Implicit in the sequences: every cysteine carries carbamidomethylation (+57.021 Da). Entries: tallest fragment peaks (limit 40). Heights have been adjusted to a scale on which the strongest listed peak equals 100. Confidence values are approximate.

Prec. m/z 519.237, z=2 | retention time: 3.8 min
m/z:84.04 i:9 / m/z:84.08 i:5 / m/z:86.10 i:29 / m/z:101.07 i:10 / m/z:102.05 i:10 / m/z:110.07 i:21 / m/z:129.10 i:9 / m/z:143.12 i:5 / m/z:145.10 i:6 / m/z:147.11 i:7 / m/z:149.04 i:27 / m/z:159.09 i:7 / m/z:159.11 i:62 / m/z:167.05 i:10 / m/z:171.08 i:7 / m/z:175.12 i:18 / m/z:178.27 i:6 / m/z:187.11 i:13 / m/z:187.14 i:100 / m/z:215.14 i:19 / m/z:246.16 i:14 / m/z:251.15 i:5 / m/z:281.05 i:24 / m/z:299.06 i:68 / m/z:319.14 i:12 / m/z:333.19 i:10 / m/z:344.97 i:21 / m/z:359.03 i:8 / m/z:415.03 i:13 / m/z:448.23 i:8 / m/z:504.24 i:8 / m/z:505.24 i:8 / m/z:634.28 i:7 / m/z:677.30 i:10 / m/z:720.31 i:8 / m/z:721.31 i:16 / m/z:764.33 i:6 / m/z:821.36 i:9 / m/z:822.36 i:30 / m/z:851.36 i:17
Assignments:
m/z 159.11: a2
m/z 86.10: Imm-L/I
m/z 175.12: y1
m/z 851.36: y8
m/z 187.11: b2
m/z 677.30: y6
m/z 448.23: y3
m/z 764.33: y7
Peptide: SVSSGGDCIR
Confidence: 90%
Other contenders: none
PTMs: only the fixed ones; Elemental formula: C39H68N14O17S; Matched intensity: 24%; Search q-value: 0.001; Protein match: Laminin subunit alpha-2 (LAMA2, P24043); Position in protein: 2147-2156; Organism: Homo sapiens; Precursor neutral mass: 1036.459 Da; Specificity: one end was not made by the enzyme

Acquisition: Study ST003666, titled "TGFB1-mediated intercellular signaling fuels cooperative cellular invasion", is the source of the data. Taxonomy: Homo sapiens. The study asks how leader and follower cell subpopulations, isolated from a collectively invading cancer cell population by image-guided selection (SaGA), communicate during cooperative invasion. Conditioned media from the two subpopulations were compared by label-free proteomics to define differences in their secreted proteins. Sample details: material: conditioned medium; strain: follower subpopulation. Proteins were proteolysed with trypsin. Tandem mass spectra were obtained on Thermo Orbitrap Fusion Lumos Tribrid by means of HCD fragmentation.